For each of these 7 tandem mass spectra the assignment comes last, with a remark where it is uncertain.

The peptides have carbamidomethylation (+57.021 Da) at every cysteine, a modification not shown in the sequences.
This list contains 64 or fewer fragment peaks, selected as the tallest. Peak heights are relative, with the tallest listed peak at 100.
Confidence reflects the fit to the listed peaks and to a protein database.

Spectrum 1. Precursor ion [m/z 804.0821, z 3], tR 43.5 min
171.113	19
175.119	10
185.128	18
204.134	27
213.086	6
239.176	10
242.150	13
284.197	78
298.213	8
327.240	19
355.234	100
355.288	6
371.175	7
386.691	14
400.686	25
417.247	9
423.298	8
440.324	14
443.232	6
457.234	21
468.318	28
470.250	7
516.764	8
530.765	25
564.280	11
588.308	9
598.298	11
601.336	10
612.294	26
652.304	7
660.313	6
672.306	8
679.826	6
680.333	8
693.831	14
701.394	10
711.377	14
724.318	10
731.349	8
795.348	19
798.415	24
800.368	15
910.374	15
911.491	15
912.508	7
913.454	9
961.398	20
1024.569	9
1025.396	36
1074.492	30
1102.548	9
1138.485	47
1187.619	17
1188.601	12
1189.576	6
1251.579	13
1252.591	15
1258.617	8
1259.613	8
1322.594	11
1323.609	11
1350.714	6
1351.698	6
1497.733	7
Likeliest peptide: EERTFHIFYYLLSGAGEHLK
Confidence in the match: 0.90
Bonds covered: 8 of 19
Order not shown by the fragments: E1-H6, G14-K20
Peaks accounted for:
400.686 b6^2
457.234 b7^2
530.765 b8^2
612.294 b9^2
693.831 b10^2
711.377 y7
798.415 y8
800.368 b6
911.491 y9
913.454 b7
1024.569 y10
1187.619 y11
1350.714 y12

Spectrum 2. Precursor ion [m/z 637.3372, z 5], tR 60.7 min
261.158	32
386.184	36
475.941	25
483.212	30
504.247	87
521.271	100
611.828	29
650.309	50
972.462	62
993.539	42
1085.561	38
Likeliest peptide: TFHIFYYLLSGAGEHLKTDLLLEPYNK
Confidence in the match: 0.60
Peaks accounted for:
261.158 y2
386.184 b3
504.247 y4-NH3
521.271 y4
650.309 y5
972.462 b7
1085.561 b8

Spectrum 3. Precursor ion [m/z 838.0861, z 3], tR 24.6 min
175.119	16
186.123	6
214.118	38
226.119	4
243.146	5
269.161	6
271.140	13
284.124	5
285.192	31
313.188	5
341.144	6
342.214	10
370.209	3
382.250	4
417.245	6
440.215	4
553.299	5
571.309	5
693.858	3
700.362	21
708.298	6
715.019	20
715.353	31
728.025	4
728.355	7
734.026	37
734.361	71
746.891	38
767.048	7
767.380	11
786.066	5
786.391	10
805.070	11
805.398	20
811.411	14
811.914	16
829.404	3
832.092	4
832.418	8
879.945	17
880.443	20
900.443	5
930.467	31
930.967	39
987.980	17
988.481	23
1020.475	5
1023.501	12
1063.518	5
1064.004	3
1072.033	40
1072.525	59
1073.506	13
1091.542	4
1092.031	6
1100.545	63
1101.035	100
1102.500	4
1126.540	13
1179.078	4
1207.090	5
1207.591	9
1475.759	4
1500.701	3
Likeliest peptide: VGGVGPADTHEPLRPEAEPGELER
Confidence in the match: 0.99
Bonds covered: 16 of 23
Order not shown by the fragments: P12-R14, P15-E16, P19-E21, L22-E23
Peaks accounted for:
175.119 y1
186.123 a3
214.118 b3
226.119 GPA internal
271.140 GGVG internal
284.124 PAD internal
285.192 a4
313.188 b4
341.144 GPAD internal
342.214 a5
370.209 b5
417.245 y3
693.858 b14^2
700.362 y6
746.891 y13^2
767.048 y21^3
767.380 y21^3 M+1
811.411 y14^2
811.914 y14^2 M+1
829.404 y7
832.418 precursor-NH3^3
879.945 y15^2
880.443 y15^2 M+1
900.443 y8
930.467 y16^2
930.967 y16^2 M+1
987.980 y17^2
988.481 y17^2 M+1
1020.475 b11
1023.501 y18^2
1063.518 y19-NH3^2
1072.033 y19^2
1092.031 y20-NH3^2
1100.545 y20^2
1126.540 y10
1207.090 y23^2
1207.591 y23^2 M+1
1475.759 y13-NH3

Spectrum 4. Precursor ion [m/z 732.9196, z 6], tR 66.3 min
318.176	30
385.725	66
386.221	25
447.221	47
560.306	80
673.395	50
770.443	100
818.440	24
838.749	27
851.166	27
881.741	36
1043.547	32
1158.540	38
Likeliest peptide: VIGFKPEEIQTVYKILAAILHLGNLKFVVDGDTPLIENGK
Confidence in the match: 0.60
Peaks accounted for:
318.176 y3
385.725 y7^2
386.221 b7^2
447.221 y4
560.306 y5
673.395 y6
770.443 y7
1043.547 y10

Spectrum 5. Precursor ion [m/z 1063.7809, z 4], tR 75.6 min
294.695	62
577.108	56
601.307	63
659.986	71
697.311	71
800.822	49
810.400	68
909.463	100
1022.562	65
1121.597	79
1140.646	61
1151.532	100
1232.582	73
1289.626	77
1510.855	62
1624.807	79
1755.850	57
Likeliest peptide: LEMNLGLQKIFQEMLYIMDWMDEMKVLVLSQDYGK
Confidence in the match: 0.90
Bonds covered: 9 of 34
Order not shown by the fragments: L1-L5, G6-I10, F11-L15, Y16-W20, D22-V26, S30-K35
Peaks accounted for:
601.307 b5
697.311 y6
810.400 y7
909.463 y8
1022.562 y9
1140.646 b10
1232.582 y20^2
1624.807 y14
1755.850 y15

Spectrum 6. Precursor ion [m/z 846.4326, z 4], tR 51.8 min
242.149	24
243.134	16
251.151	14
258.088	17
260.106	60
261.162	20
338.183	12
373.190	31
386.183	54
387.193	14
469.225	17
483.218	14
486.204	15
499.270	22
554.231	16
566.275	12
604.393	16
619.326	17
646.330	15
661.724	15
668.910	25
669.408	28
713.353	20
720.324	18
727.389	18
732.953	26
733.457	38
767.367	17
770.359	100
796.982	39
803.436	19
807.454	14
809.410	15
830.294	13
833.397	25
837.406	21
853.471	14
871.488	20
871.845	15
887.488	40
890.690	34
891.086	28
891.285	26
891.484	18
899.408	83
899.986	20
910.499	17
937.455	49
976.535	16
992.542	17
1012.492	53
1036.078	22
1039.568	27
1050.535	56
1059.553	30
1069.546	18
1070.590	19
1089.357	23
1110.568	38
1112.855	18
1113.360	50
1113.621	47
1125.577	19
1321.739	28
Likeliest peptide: TFHIFYQLLSGAGEHLKSDLLLEGFNNYR
Confidence in the match: 0.90
Bonds covered: 14 of 28
Order not shown by the fragments: T1-H3, S10-L20, Y28-R29
Peaks accounted for:
338.183 y2
386.183 b3
469.225 b7^2
499.270 b4
566.275 y4
646.330 b5
713.353 y5
770.359 y6
809.410 b6
899.408 y7
937.455 b7
1012.492 y8
1050.535 b8
1110.568 y20^2
1125.577 y9

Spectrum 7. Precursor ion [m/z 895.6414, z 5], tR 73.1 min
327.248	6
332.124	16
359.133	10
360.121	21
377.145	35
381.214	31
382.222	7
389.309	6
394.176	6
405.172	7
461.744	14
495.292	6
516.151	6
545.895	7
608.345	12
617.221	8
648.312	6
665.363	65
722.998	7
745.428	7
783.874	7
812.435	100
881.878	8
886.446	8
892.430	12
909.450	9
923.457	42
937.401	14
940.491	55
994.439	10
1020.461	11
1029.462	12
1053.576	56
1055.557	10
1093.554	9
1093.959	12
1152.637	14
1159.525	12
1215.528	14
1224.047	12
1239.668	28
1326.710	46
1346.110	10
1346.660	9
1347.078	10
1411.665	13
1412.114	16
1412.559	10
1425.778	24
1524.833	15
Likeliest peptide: DNFQETMEAMHIMGFSHEEILSMLKVVSSVLQFGNISFK
Confidence in the match: 0.90
Bonds covered: 12 of 38
Order not shown by the fragments: D1-F3, Q4-K25, N35-I36, S37-K39
Peaks accounted for:
359.133 b3-H2O
360.121 b3-NH3
377.145 b3
381.214 y3
461.744 y8-H2O^2
608.345 y5
617.221 b5-NH3
665.363 y6
812.435 y7
923.457 y8-NH3
940.491 y8
1053.576 y9
1152.637 y10
1239.668 y11
1326.710 y12
1425.778 y13
1524.833 y14

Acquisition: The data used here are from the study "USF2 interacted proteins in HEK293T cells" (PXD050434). The sample analysed here came from Homo sapiens. Proteins were cut into peptides with trypsin. Instrument used: Orbitrap Exploris 240. Fragmentation used: HCD.